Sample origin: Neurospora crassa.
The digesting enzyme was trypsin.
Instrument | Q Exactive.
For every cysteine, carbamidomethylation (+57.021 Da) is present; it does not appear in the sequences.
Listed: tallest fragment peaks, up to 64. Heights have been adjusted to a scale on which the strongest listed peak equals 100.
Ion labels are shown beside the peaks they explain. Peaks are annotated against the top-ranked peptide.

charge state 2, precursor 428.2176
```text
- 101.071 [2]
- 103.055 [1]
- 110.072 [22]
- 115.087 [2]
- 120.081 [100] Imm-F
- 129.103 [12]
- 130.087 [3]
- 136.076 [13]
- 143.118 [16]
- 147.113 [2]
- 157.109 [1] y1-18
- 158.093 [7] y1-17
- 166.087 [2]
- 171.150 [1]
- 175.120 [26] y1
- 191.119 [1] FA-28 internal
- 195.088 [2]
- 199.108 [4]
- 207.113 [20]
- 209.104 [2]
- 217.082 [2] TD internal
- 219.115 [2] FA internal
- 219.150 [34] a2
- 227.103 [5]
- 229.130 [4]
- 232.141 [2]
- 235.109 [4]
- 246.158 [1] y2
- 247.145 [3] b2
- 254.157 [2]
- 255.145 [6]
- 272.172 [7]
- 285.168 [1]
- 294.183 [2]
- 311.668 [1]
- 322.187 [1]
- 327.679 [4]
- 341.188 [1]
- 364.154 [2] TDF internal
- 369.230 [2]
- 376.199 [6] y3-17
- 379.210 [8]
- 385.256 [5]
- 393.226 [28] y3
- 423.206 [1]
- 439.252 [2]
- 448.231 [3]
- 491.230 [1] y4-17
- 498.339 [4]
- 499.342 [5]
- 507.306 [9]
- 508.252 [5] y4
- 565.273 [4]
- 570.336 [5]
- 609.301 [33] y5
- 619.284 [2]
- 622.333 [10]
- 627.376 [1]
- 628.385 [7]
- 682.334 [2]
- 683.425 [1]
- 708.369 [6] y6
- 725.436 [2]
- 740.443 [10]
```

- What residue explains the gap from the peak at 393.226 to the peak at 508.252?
  Spacing 115.026 -> aspartate (D), residue mass 115.027.

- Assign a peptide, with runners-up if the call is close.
  FVTDFAR
Chance of being right: 90%

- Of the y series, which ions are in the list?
  y1, y2, y3, y4, y5 and y6.

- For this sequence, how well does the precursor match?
  The calculated m/z equals 428.2216; accordingly, the error equals -9.3 ppm.

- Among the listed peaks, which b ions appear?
  b2.

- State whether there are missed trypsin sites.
  No missed cleavages.